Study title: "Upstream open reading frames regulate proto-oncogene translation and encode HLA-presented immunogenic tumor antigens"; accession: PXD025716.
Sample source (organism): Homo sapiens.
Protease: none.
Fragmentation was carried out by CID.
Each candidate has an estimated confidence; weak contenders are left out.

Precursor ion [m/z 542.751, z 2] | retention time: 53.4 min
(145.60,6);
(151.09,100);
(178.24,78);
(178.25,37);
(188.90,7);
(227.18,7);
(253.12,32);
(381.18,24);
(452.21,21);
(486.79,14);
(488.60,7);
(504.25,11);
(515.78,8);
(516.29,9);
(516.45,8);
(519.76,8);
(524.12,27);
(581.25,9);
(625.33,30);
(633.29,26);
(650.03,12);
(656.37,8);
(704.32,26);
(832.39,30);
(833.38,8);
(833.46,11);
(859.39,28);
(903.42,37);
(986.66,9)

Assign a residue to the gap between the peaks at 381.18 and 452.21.
The gap amounts to 71.03; the matching residue is alanine (A) at residue mass 71.04.

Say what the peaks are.
253.12 -> y2 +AY, 381.18 -> y3 +Q, 452.21 -> y4 +A, 581.25 -> y5 +E, 504.25 -> b4, 633.29 -> b5 +E, 704.32 -> b6 +A, 832.39 -> b7 +Q, 903.42 -> b8 +A

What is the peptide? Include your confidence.
VEFQEAQAY
Confidence in the match: 0.99

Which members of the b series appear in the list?
b4, b5, b6, b7 and b8.

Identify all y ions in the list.
y2, y3, y4 and y5.

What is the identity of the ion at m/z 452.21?
m/z 452.21 represents y4, namely the last 4 residues (AQAY), charge 1+.

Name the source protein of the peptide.
Ras-related protein Rab-5C (RAB5C, P51148), residues 144 to 152.